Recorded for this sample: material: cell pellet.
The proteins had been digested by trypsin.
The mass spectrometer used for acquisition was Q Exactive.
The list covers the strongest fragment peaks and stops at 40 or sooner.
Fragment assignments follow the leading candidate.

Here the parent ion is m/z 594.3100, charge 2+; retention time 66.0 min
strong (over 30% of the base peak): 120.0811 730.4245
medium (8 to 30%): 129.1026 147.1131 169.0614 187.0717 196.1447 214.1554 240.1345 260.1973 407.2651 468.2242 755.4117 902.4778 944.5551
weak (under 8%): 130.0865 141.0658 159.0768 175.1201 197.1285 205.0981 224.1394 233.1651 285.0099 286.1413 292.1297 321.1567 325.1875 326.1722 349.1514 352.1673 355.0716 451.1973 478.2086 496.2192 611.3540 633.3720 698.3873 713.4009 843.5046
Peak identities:
ion	m/z
y1	147.1131
y2	260.1973
y3	407.2651
y5	611.3540
y6	698.3873
y7	755.4117
y8	902.4778
b2	187.0717
b3	286.1413
y1-18	129.1026
y1-17	130.0865
b2-18	169.0614
a2	159.0768
internal-FG	205.0981
internal-FGS	292.1297
internal-FGSG	349.1514
internal-GFF	352.1673
immonium F	120.0811
Peptide: EGVFGSGFFIK (prob. 99%)
Formula: C58H82N12O15; Calculated monoisotopic mass: 1186.6023 Da; Matched intensity: 61%; Bond coverage: 8 of 10; Source protein: Uncharacterized protein (HMPREF9195_01399, A0AA87NSL4); Residues: 64-74; Measured neutral mass: 1186.605 Da; Residues the ladder does not order: E1-G2, G7-F8